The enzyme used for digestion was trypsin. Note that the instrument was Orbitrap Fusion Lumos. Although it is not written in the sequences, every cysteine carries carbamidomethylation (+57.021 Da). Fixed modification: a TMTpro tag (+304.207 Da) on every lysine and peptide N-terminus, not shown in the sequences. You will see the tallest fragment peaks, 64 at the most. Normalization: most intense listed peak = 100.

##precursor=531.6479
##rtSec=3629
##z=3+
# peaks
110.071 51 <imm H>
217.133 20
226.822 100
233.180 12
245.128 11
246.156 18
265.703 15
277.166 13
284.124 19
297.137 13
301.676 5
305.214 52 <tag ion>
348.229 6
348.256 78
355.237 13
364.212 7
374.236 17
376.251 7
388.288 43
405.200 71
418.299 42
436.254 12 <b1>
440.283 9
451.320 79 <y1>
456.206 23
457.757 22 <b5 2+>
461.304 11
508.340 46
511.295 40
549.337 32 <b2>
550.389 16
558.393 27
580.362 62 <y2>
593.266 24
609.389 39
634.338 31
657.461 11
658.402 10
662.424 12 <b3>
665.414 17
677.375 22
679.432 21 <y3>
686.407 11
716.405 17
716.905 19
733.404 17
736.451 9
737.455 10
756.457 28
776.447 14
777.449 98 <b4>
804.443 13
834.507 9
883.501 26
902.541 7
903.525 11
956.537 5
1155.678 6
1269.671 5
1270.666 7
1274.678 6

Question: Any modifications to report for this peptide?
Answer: No, there is none to report.

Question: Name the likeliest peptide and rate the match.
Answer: MLIDHVEK (99%)

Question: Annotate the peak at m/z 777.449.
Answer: m/z 777.449: b4, the first 4 residues (MLID), charge 1+.